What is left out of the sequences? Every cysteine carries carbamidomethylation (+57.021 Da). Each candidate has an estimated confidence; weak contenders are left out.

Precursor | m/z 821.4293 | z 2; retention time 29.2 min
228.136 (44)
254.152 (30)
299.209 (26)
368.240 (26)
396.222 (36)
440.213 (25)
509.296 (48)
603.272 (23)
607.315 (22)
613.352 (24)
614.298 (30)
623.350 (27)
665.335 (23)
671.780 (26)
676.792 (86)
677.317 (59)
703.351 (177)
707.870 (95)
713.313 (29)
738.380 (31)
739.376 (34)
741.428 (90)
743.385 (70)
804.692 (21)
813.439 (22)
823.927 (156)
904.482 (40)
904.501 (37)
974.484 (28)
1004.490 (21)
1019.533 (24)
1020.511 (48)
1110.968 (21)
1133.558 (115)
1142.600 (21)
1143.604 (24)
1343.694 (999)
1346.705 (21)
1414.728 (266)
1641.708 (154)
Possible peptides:
1) GVAAPINDYGAIQQPK, probability 99%
Modified residues: none
Formula: C73H116N20O23
Calculated mass: 1640.8522 Da
Error: -5.0 ppm
Cleavages seen: 9 of 15
Protein match: TonB-dependent receptor (CCNA_01859, A0A0H3C8C8)
Residues: 423-438
Neutral mass: 1640.844 Da
Stretches of unproven order: G1-V2, G10-I12, Q13-K16
Fragment matches:
m/z 741.428: y7
m/z 904.482: y8
m/z 1019.533: y9
m/z 1133.558: y10
m/z 1343.694: y12
m/z 1414.728: y13
m/z 707.870: y13 2+
m/z 743.385: y14 2+
m/z 228.136: b3
m/z 396.222: b5
m/z 623.350: b7
m/z 738.380: b8
m/z 1142.600: b12
m/z 440.213: int. PIND
m/z 1143.604: b12 isotope

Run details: The sample was obtained from Caulobacter vibrioides NA1000. Recorded for this sample: strain: NA1000; medium: PYE. Protease used: trypsin. Recorded on timsTOF Pro.